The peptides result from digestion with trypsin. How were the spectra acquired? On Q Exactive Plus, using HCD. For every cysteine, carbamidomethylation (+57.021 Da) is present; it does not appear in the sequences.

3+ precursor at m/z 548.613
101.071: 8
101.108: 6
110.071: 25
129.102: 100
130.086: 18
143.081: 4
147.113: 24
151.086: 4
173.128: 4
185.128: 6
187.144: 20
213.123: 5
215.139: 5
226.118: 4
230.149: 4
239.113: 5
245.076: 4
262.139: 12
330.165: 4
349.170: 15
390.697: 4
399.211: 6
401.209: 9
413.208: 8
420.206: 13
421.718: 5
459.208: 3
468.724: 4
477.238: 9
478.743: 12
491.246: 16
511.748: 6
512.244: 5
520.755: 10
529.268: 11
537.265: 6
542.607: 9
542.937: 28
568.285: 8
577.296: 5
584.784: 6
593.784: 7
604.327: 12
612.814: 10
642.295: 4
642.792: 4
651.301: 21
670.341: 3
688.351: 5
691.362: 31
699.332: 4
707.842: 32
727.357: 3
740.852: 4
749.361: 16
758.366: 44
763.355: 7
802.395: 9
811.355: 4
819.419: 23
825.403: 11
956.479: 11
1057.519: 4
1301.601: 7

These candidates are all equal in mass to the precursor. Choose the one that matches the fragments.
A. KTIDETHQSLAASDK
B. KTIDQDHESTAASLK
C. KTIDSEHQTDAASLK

A

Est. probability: 0.99
Fragment assignments: y1 +K 147.113, y2 +D 262.139, y3 +S 349.170, y4 +A 420.206, y5 +A 491.246, y6 +L 604.327, y7 +S 691.362, y8 +Q 819.419, y9 +H 956.479, y9(2+) 478.743, y10 +T 1057.519, y10(2+) 529.268, y11(2+) +E 593.784, y12 +D 1301.601, y12(2+) 651.301, y13(2+) +I 707.842, y14(2+) +T 758.366, b2 +KT 230.149, b6 688.351, b7 +H 825.403, b7(2+) 413.208, b8(2+) +Q 477.238, b9(2+) +S 520.755, b10(2+) +L 577.296, b11(2+) +A 612.814, b14(2+) +ASD 749.361, y1-H2O 129.102, y1-NH3 130.086, y8-NH3 802.395, y8-H2O(2+) 401.209, y11-H2O(2+) 584.784, y12-H2O(2+) 642.295, y12-NH3(2+) 642.792, y13-NH3(2+) 699.332, b2-NH3 213.123, b6-H2O 670.341, b8-NH3(2+) 468.724, b9-H2O(2+) 511.748, b9-NH3(2+) 512.244, b10-H2O(2+) 568.285, b14-NH3(2+) 740.852, a1 101.108, precursor-H2O(3+) 542.607, precursor-NH3(3+) 542.937, int. AA 143.081, int. LA 185.128, int. TI-CO 187.144, int. TI 215.139, int. TH 239.113, int. DE 245.076, int. TID 330.165, int. TIDE 459.208, imm. Q 101.071, imm. H 110.071